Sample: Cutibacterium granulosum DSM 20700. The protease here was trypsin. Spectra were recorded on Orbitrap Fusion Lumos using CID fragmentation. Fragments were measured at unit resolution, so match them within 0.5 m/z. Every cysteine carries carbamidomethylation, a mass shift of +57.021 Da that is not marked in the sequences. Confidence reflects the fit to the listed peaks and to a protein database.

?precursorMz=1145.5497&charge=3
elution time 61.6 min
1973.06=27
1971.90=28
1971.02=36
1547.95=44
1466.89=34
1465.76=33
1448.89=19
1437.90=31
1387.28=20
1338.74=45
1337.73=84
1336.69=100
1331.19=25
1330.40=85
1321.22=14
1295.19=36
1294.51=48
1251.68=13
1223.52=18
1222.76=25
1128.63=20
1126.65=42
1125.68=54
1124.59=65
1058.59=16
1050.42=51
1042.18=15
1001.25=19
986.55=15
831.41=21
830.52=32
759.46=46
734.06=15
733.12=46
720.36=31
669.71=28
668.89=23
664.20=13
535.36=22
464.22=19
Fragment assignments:
- 464.22: y4
- 535.36: y5
- 720.36: y7
- 1124.59: y11
- 1336.69: y13
- 668.89: y13++
- 733.12: y14++
- 1294.51: y26++
- 664.20: b7
- 1971.02: b21
- 1050.42: b22++
- 759.46: b8-H2O
- 830.52: b9-H2O
- 831.41: b9-H2O iso1
- 1125.68: y11 iso1
- 1337.73: y13 iso1
- 1971.90: b21 iso1
Top candidate: GATIYGTLAGSGISADAHDIVQPDPSGYGQASAMR (60%)
Precursor neutral mass: 3433.627 Da